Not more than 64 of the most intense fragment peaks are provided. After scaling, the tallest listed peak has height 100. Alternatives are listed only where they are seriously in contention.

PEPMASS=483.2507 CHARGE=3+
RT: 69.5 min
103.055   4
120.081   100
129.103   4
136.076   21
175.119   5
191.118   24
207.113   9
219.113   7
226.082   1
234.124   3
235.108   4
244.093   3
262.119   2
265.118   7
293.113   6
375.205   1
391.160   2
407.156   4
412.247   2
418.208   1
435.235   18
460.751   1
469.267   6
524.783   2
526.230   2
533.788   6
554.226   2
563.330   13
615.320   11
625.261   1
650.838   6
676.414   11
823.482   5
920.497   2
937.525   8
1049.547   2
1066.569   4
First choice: FAYENFIKPYR, 99%
PTMs: none | Calculated mass: 1446.7296 Da | Mass error: +0.5 ppm | Matched intensity: 97% | Cleavages seen: 9 of 10 | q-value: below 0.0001 | Protein match: DUF1852 domain-containing protein (Pden_1354, A1B1R2) | Species: Paracoccus denitrificans
Peaks accounted for: 120.08 [imm(F)], 191.12 [a2], 136.08 [imm(Y)], 435.24 [y3], 563.33 [y4], 615.32 [y9++], 676.41 [y5], 207.11 [internal-AY-CO], 937.53 [y7], 219.11 [b2], 265.12 [internal-YE-CO], 293.11 [internal-YE], 469.27 [y7++], 533.79 [y8++], 650.84 [y10++], 175.12 [y1], 823.48 [y6], 235.11 [internal-AY], 407.16 [internal-YEN], 1066.57 [y8], 244.09 [internal-EN], 234.12 [internal-NF-CO], 524.78 [y8-H2O++], 554.23 [internal-YENF], 262.12 [internal-NF], 920.50 [y7-NH3], 1049.55 [y8-NH3], 391.16 [internal-ENF], 412.25 [y6++], 418.21 [y3-NH3], 625.26 [b5], 375.21 [internal-NFI], 460.75 [y7-NH3++], 226.08 [internal-EN-H2O]

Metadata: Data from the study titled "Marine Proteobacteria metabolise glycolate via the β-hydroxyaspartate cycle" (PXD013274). The sample was taken from Paracoccus denitrificans PD1222. Sample details: strain: PD1222; material: cells; time: mid-exponential phase; extract: SDS lysate, tryptic peptides (SP3). The proteins had been digested by trypsin. MS used: Q Exactive.